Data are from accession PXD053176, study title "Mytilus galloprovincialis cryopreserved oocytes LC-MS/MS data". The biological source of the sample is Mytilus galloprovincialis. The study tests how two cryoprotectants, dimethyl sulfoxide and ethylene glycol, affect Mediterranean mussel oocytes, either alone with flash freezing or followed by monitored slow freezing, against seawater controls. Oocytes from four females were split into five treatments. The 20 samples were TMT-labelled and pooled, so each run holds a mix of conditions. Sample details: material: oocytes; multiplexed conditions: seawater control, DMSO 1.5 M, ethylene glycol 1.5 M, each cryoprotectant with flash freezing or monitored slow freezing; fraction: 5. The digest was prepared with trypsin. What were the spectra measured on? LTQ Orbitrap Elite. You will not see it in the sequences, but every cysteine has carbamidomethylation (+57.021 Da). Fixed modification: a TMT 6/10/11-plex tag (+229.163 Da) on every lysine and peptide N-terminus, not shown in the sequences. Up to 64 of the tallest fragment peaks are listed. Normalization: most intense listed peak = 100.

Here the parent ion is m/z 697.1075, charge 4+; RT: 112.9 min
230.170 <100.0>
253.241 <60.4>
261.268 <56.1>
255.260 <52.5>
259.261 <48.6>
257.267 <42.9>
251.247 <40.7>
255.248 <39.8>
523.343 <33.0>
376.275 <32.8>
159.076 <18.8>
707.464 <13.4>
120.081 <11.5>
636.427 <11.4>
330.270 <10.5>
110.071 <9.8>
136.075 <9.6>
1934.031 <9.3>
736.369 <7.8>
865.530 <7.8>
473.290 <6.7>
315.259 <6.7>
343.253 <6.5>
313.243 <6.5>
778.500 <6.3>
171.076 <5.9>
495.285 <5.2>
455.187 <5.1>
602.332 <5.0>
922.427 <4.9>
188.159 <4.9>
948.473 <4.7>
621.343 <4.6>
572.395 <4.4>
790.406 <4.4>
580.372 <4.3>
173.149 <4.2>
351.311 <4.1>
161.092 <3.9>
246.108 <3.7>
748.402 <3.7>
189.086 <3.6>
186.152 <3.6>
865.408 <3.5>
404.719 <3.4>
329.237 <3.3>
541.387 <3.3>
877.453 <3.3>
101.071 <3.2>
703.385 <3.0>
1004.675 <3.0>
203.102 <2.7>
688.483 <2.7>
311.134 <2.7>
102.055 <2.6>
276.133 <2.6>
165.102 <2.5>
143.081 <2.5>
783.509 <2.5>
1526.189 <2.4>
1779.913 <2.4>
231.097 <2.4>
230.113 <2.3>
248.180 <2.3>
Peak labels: y_1 +K at 376.28, y_6++ at 495.29, b_1 +V at 329.24, b_3 +LV at 541.39, b_5 +LE at 783.51, y_2-H2O at 473.29, immonium Q at 101.07, immonium E at 102.06, immonium H at 110.07, immonium F at 120.08, cleaved tag at 230.17
Rank 1: VLVLEQHDQAGGCCHTFIDK
Confidence: very likely
Modifications: only the fixed ones
Formula: C115[13C]8H195N31[15N]2O36S2
Monoisotopic mass: 2784.4093 Da
Intensity explained: 23%
Bond coverage: 5 of 19
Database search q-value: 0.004
From protein: All-trans-retinol 13,14-reductase (MGAL_10B089684, A0A8B6E590)
Position in protein: 109-128
Residues whose order the peaks leave open: L2-V3, L4-E5, Q6-C14, H15-D19
Probably co-isolated: LYDDEGYSALKK/3 at m/z 697.06, with b_3 at 621.34, b_4 at 736.37, b_5 at 865.41, b_6 at 922.43, y_5 at 1004.68